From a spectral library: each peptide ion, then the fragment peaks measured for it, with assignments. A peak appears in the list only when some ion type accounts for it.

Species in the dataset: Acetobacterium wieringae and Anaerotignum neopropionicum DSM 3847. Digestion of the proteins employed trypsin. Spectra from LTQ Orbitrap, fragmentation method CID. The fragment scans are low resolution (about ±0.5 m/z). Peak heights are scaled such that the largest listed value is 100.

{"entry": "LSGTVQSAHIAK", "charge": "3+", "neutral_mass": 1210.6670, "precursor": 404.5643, "peak_mz": [626.33,549.94,540.88,506.29,497.39,201.08,147.06], "relInt": [6,54,23,100,13,13,3], "annotation": ["y6","y11²⁺","y11-H2O²⁺","y10²⁺","y10-H2O²⁺","b2","y1"]}
Conf.: 0.99

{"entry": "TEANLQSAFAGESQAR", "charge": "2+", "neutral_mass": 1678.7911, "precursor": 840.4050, "peak_mz": [1505.50,1378.52,1361.85,1264.63,1219.64,1151.56,1033.43,1023.54,1016.41,962.31,945.32,944.51,936.50,865.51,831.51,815.37,798.44,797.40,727.39,725.32,718.41,716.59,657.42,647.41,640.40,639.39,590.51,529.12,512.28,511.35,461.52,374.23], "relInt": [11,8,4,11,18,54,21,100,16,14,7,13,36,79,23,11,12,9,6,13,70,11,10,91,13,10,14,10,8,8,28,7], "annotation": ["b15","y13","y13-NH3","y12","b12","y11","b10","y10","b10-NH3","b9","b9-H2O+i","b9-H2O","y9","y8","precursor-H2O²⁺","b8","b8-NH3","b8-H2O","b7-NH3","y14²⁺","y7","y14-H2O²⁺ or a7","b6","y6","b6-NH3","b6-H2O","y5","b5","b5-NH3 or y10²⁺","b5-H2O","y4","y3"]}
Conf.: 0.99

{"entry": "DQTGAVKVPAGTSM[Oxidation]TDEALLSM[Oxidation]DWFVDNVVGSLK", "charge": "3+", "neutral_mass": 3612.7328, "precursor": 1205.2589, "peak_mz": [1734.20,1725.62,1677.91,1634.19,1613.85,1612.91,1606.13,1571.37,1556.39,1457.65,1449.97,1408.02,1392.50,1383.15,1342.83,1269.07,1264.56,1263.49,1260.16,1175.89,1118.61,1077.66,1045.09,1001.51,930.31,831.42,716.52,404.26], "relInt": [39,36,15,37,14,55,100,8,59,13,20,22,34,20,32,10,9,14,23,18,17,24,8,53,21,56,12,10], "annotation": ["b33²⁺","y15","b32²⁺","b31²⁺","y14+i","y14","b30²⁺","y29²⁺","b29²⁺","y27²⁺","b27²⁺","y26²⁺","b26²⁺","b26-H2O²⁺","b25²⁺","b24²⁺","y11+i","y11","b24-H2O²⁺","b23²⁺","b22²⁺","y10 or y19²⁺","b21²⁺","b20²⁺","y9","y8","y7","y4"]}
Conf.: 0.99

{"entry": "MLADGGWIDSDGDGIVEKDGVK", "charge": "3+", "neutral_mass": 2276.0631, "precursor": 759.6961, "peak_mz": [1074.01,1017.03,981.78,945.58,944.56,924.30,895.44,773.90,717.75,659.87,431.31,217.16], "relInt": [30,100,38,4,6,31,10,6,13,4,4,4], "annotation": ["y21²⁺","y20²⁺","y19²⁺","y9+i","y9","y18²⁺","y17²⁺","y15²⁺","y14²⁺","y13²⁺","b4","a2"]}
Conf.: 0.99

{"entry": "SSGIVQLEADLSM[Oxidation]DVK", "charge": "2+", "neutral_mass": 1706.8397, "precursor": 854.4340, "peak_mz": [1364.47,1363.48,1265.17,1264.35,1137.55,1136.50,1113.64,1095.46,1024.41,1023.45,1000.32,895.51,894.54,885.26,867.28,845.35,823.09,814.35,796.25,708.36,685.34,682.23,657.38,596.27,595.35,555.18,508.40,444.31,361.00,326.99], "relInt": [26,45,19,91,31,100,21,21,45,92,31,24,60,29,9,12,71,24,10,43,21,13,9,21,57,13,25,13,11,9], "annotation": ["y12+i","y12","y11+i","y11","y10+i","y10","b11","b11-H2O","y9+i","y9","b10","y8+i","y8","b9","b9-H2O","precursor-H2O²⁺","y7","b8","b8-H2O","y6","b7","y12²⁺","a7","y5+i","y5","b6-NH3","y4","b5","y3","b4-H2O"]}
Conf.: 0.99